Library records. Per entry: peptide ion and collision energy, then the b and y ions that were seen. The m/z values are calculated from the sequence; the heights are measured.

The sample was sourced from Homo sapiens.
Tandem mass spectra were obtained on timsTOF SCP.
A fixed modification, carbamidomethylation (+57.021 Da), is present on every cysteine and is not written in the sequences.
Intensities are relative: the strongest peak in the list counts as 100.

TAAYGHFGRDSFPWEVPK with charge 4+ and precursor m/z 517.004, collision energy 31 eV
244.166 = 79 y(2)
378.208 = 80 y(6)++
472.277 = 21 y(4)
582.265 = 100 b(11)++
655.799 = 77 b(12)++
658.356 = 51 y(5)
704.326 = 60 b(13)++
732.867 = 60 y(12)++
755.409 = 53 y(6)

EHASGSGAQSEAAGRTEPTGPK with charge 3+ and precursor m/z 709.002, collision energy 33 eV
267.109 = 44 b(2)
301.187 = 42 y(3)
338.146 = 48 b(3)
425.178 = 48 b(4)
482.199 = 61 b(5)
569.231 = 68 b(6)
650.828 = 33 y(13)++
697.290 = 38 b(8)
714.857 = 56 y(14)++
749.337 = 100 b(16)++
778.887 = 70 y(16)++
822.403 = 59 y(17)++
850.914 = 53 y(18)++
894.430 = 36 y(19)++
929.948 = 76 y(20)++
1213.617 = 59 y(12)

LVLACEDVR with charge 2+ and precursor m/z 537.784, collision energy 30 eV
213.160 = 49 b(2)
326.244 = 100 b(3)
397.281 = 75 b(4)
678.288 = 41 y(5)
749.325 = 72 y(6)
862.409 = 65 y(7)
961.477 = 34 y(8)

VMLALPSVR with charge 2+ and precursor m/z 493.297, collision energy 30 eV
344.200 = 47 b(3)
458.272 = 58 y(4)
528.321 = 48 b(5)
571.356 = 100 y(5)
642.393 = 27 y(6)
755.477 = 39 y(7)
886.518 = 12 y(8)

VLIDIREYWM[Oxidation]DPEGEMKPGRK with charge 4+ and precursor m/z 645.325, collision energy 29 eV
213.160 = 73 b(2)
326.244 = 34 b(3)
441.271 = 63 b(4)
451.747 = 92 y(8)++
457.288 = 50 y(4)
564.795 = 92 y(10)++
585.383 = 28 y(5)
622.309 = 77 y(11)++
695.826 = 100 y(12)++
788.866 = 6 y(13)++
902.488 = 25 y(8)
934.919 = 53 y(15)++

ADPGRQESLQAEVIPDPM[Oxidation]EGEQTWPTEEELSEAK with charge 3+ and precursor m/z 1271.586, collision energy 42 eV
434.225 = 46 y(4)
547.309 = 26 y(5)
747.881 = 79 b(14)++
754.348 = 22 b(7)
841.380 = 37 b(8)
1040.486 = 65 b(19)++
1053.962 = 97 y(18)++
1082.522 = 100 b(10)
1132.537 = 41 y(10)
1494.755 = 48 b(14)

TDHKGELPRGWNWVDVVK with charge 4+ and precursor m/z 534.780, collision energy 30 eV
246.181 = 59 y(2)
354.141 = 34 b(3)
460.277 = 67 y(4)
482.236 = 100 b(4)
523.277 = 70 y(8)++
559.345 = 53 y(5)
668.300 = 59 b(6)
789.384 = 71 b(13)++

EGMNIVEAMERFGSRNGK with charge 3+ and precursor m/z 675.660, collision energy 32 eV
432.155 = 27 b(4)
461.254 = 49 y(8)++
545.239 = 63 b(5)
618.332 = 44 y(6)
626.814 = 71 y(11)++
691.336 = 66 y(12)++
740.870 = 100 y(13)++
797.412 = 55 y(14)++
854.433 = 58 y(15)++
948.464 = 42 y(17)++